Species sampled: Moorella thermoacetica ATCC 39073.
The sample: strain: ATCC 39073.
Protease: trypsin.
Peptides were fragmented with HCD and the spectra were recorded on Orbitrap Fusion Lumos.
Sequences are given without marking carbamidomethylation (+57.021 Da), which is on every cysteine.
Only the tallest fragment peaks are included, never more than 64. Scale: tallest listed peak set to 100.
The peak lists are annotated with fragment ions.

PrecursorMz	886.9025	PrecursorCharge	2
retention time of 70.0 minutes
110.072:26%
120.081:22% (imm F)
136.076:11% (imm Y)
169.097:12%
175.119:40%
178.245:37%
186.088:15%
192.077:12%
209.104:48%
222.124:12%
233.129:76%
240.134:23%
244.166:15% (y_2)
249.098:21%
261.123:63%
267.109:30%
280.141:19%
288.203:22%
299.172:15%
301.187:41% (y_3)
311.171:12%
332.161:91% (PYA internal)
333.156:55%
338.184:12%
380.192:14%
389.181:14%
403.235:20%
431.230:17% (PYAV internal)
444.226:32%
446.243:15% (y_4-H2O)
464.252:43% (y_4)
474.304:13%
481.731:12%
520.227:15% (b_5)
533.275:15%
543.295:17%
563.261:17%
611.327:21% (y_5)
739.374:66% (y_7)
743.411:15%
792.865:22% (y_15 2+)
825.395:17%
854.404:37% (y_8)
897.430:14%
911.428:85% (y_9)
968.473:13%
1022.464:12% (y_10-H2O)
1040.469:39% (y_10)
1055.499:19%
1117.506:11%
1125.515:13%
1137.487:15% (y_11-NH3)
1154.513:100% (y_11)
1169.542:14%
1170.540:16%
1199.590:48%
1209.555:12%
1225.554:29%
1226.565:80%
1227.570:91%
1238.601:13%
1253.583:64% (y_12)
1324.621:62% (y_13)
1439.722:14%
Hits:
* GMPYAVNEGDGAFYGPK: 0.99
Theoretical neutral mass: 1771.7876 Da
Mass error: +1.6 ppm
Bonds covered: 12 of 16
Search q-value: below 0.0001
Residues the ladder does not order: G1-M2, P3-Y4, G11-A12, P16-K17